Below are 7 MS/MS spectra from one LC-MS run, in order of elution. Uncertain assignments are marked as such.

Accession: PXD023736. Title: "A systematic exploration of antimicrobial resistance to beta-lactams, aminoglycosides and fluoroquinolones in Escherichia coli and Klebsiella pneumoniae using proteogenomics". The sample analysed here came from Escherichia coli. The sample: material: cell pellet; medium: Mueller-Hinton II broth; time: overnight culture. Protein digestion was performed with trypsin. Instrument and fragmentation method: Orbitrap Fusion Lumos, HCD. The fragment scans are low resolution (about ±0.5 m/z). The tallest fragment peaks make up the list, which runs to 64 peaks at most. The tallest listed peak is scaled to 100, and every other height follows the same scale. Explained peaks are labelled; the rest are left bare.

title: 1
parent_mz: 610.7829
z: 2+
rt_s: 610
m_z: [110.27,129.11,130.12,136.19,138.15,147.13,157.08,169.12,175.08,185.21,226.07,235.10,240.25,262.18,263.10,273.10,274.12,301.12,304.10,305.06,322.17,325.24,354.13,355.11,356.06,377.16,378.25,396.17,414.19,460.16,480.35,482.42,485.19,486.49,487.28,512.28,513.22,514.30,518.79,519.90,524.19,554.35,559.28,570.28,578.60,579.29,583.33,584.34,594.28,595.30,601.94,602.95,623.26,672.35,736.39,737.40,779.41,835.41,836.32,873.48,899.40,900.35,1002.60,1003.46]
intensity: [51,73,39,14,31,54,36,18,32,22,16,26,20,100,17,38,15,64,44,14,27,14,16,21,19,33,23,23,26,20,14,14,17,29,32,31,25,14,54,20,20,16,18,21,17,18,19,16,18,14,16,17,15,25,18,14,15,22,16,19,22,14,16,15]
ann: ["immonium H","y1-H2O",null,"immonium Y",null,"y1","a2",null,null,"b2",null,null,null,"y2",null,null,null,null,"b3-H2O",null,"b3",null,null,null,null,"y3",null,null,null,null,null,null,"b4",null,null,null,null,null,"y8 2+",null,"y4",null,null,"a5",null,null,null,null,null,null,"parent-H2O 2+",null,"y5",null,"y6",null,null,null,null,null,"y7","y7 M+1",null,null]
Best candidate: SPHYIVM[+15.9949]N[+0.9840]DK
Confidence: 98%
Lower-ranked matches: none
PTMs: oxidation on M7 and deamidation on N8
Molecular formula: C53H81N13O18S
Calculated mass: 1219.5543 Da
Protein's organism: Escherichia coli
Observed mass: 1219.551 Da

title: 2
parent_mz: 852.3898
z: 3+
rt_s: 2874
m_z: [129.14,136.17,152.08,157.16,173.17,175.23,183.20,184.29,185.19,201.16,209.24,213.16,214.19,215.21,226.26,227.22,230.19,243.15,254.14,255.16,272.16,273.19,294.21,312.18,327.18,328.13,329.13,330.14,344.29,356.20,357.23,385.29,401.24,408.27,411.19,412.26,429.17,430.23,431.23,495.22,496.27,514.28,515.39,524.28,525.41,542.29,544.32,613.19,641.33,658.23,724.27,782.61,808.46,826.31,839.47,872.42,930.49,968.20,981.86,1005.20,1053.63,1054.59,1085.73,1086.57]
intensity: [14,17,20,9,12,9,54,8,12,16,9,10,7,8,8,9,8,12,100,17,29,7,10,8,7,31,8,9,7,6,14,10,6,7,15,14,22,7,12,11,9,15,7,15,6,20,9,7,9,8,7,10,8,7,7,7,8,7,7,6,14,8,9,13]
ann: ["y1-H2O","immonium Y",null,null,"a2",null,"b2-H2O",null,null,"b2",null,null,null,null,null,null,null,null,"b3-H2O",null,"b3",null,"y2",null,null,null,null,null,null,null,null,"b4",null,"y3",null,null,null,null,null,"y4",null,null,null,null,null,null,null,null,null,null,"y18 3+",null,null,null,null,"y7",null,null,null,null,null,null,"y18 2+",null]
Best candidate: LSALPDDTLVC[+57.0215]C[+57.0215]AHEYTLSNM[+15.9949]K as its M+1 isotope
Confidence: 90%
Lower-ranked matches: none
PTMs: carbamidomethylation on C11, carbamidomethylation on C12 and oxidation on M21
Molecular formula: C107H172N28O38S3
Calculated mass: 2553.1549 Da
Protein's organism: Escherichia coli
Observed mass: 2554.148 Da (M+1 peak)

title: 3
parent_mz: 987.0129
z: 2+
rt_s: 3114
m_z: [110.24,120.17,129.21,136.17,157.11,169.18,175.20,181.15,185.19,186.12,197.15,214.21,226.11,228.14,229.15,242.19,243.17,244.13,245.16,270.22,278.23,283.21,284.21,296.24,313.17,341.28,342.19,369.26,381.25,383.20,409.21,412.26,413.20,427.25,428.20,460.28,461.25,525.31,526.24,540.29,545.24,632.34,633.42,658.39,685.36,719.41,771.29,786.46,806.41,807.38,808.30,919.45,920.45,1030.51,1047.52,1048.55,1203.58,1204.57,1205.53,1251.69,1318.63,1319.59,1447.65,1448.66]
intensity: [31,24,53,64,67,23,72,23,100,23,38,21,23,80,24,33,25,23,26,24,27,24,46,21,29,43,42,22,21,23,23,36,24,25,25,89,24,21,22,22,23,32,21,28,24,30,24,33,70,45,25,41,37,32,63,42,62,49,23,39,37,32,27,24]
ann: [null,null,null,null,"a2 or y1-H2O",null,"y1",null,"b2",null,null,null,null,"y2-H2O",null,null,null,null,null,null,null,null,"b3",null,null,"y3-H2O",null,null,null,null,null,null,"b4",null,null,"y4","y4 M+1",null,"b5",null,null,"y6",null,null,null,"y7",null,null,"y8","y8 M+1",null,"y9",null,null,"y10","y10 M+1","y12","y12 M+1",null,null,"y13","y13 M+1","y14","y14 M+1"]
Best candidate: AIVQ[+0.9840]LEDGVQISSGDTLAR
Confidence: 45%
Lower-ranked matches: AIVQLEDGVQ[+0.9840]ISSGDTLAR 35%; something else 20%
Protein's organism: Escherichia coli
Observed mass: 1972.011 Da

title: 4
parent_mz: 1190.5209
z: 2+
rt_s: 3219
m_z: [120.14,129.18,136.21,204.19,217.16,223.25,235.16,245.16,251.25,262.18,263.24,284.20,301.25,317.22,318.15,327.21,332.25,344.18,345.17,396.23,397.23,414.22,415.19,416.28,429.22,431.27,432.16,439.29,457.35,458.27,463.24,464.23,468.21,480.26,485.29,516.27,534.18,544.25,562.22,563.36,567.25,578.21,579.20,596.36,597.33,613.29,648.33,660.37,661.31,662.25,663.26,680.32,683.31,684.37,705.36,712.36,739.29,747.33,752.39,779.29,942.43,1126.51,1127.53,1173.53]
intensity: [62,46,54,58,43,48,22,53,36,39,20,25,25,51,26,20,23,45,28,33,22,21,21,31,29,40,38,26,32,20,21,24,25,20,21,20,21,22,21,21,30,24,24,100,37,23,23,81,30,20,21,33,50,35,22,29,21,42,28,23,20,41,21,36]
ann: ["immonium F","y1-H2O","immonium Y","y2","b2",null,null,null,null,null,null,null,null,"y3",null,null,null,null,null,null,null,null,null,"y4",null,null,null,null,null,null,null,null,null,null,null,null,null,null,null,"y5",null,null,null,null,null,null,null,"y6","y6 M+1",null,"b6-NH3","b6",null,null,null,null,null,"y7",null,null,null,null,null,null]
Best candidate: TDFNSDDYAIAC[+57.0215]C[+57.0215]VSPM[+15.9949]VIGK as its M+1 isotope
Confidence: 80%
Lower-ranked matches: TDFN[+0.9840]SDDYAIAC[+57.0215]C[+57.0215]VSPM[+15.9949]VIGK 5%
Protein's organism: Escherichia coli
Observed mass: 2379.027 Da (M+1 peak)

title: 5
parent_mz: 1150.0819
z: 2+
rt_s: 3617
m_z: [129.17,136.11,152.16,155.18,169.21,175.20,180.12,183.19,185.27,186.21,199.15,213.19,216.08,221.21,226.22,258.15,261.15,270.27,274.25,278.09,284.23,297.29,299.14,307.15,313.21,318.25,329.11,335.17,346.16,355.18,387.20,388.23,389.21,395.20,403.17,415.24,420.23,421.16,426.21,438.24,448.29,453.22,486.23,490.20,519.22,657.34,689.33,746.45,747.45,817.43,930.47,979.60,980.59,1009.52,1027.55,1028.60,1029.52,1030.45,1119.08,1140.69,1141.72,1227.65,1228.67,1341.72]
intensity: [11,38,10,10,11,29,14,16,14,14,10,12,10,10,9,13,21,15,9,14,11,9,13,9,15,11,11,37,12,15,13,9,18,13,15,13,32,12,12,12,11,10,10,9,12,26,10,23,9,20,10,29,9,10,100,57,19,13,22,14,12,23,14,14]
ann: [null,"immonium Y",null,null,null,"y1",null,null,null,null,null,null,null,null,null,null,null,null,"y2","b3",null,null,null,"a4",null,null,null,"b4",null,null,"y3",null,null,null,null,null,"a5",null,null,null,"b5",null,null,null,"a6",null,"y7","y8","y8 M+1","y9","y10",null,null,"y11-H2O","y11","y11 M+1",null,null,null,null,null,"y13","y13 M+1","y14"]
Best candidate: GGYGIVSC[+57.0215]YNSLPLAGGGSTLVR as its M+1 isotope
Confidence: 99%
Lower-ranked matches: none
PTMs: carbamidomethylation on C8
Molecular formula: C100H160N28O32S
Calculated mass: 2297.1474 Da
Protein's organism: Escherichia coli
Observed mass: 2298.149 Da (M+1 peak)

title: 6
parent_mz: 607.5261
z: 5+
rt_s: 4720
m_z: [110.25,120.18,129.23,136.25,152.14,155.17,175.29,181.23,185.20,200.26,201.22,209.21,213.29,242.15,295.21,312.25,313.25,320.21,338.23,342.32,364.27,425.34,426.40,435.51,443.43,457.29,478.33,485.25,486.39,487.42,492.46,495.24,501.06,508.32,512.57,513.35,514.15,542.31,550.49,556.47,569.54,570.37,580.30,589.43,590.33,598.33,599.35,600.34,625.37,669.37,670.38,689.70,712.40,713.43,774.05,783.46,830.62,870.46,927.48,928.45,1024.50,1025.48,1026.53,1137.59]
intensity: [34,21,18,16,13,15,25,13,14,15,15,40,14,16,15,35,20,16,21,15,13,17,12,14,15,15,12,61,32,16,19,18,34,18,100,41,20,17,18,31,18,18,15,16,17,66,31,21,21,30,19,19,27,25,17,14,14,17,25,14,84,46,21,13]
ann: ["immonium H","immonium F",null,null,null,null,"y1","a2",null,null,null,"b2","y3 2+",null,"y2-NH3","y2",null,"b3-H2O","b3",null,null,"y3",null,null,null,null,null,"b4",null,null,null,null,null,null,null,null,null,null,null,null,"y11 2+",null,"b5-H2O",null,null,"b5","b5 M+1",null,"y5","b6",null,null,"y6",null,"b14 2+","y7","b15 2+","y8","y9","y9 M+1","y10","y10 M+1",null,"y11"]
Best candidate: HAEFLAQDDGVIHLLHVLPGSASLSLHR as its M+1 isotope
Confidence: 85%
Lower-ranked matches: something else 15%
PTMs: none
Molecular formula: C136H214N40O39
Calculated mass: 3031.5992 Da
Protein's organism: Escherichia coli
Observed mass: 3032.594 Da (M+1 peak)

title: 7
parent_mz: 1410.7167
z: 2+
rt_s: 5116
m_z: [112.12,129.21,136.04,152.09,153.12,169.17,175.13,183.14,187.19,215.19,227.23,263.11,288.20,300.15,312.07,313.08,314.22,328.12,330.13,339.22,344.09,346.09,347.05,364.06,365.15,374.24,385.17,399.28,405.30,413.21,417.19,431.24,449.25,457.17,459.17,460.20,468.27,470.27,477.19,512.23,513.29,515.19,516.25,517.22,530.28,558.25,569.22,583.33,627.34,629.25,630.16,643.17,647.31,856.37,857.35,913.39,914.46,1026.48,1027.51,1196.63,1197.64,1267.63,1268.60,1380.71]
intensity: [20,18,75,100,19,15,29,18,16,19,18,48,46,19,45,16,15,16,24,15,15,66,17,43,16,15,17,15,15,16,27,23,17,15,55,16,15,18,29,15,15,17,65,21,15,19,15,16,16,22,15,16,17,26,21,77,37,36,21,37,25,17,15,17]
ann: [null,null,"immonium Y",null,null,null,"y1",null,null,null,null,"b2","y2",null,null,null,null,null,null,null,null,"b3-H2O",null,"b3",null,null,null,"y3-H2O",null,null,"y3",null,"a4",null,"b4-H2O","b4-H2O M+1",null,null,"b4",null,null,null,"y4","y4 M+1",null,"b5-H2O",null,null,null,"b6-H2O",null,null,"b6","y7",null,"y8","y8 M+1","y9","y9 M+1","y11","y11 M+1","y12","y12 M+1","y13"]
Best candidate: DM[+15.9949]TIVALTGYDGGELAGLLGPQDVEIR as its M+1 isotope
Confidence: 99%
Lower-ranked matches: none
PTMs: oxidation on M2
Molecular formula: C122H199N31O43S
Calculated mass: 2818.4059 Da
Protein's organism: Escherichia coli
Observed mass: 2819.419 Da (M+1 peak)